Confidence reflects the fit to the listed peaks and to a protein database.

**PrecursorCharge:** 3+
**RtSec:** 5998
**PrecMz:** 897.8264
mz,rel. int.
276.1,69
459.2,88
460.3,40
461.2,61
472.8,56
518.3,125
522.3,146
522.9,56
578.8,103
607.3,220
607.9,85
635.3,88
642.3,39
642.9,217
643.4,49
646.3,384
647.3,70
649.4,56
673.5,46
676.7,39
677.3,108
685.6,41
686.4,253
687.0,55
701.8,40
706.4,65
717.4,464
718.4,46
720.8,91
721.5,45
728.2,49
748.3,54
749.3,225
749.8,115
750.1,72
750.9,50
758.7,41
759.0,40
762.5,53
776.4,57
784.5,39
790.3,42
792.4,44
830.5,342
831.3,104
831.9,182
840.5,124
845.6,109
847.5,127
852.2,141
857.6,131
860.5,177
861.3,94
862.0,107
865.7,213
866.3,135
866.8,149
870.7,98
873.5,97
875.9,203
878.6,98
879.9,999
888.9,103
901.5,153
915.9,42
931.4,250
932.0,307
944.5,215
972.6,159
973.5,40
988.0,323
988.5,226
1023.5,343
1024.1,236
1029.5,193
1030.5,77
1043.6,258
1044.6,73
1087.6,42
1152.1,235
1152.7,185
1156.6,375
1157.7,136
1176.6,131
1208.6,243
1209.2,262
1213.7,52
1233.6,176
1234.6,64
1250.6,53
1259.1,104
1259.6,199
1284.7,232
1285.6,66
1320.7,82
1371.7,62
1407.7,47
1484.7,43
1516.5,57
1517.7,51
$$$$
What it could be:
#1 [TMTpro]-SQEPVVVIGASSGFGAALAQELTR [confident]
PTMs: a TMTpro tag on the N-terminus | Molecular formula: C112[13C]7H196N30[15N]2O38 | Calculated monoisotopic mass: 2690.4564 Da | Precursor error: +0.4 ppm | Share of listed intensity explained: 44% | Cleavages seen: 19 of 23 | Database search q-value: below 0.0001 | Neutral mass: 2690.457 Da | Stretches of unproven order: S1-E3, P4-V6
Identified fragments: 717.4 (y6) | 646.3 (y5) | 1156.6 (b8) | 1023.5 (b19++) | 830.5 (y7) | 988.0 (b18++) | 1209.2 (b22++) | 1043.6 (b7) | 931.4 (b17++) | 1152.1 (b21++) | 1284.7 (b10) | 944.5 (b6) | 1029.5 (y10) | 831.9 (b14++) | 860.5 (b15++) | 1233.6 (y12) | 972.6 (y9) | 901.5 (y8) | 1157.7 (b8 iso1) | 1176.6 (y11) | 518.3 (y4) | 1259.1 (b23++) | 1320.7 (y13) | 1030.5 (y10 iso1) | 1044.6 (b7 iso1) | 647.3 (y5 iso1) | 276.1 (y2) | 1285.6 (b10 iso1) | 1234.6 (y12 iso1) | 1371.7 (b11) | 649.4 (b3) | 1213.7 (b9) | 1517.7 (y16-H2O) | 1407.7 (y14) | 1087.6 (b20++)

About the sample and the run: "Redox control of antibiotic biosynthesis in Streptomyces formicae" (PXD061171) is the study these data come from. Sampled organism(s): Streptomyces formicae. Sample conditions: material: whole-cell biomass; medium: SFM agar; time: 5 days growth. The protease here was trypsin. MS instrument: Orbitrap Eclipse | fragmentation: CID. Low-resolution MS/MS; allow 0.5 m/z on fragment masses.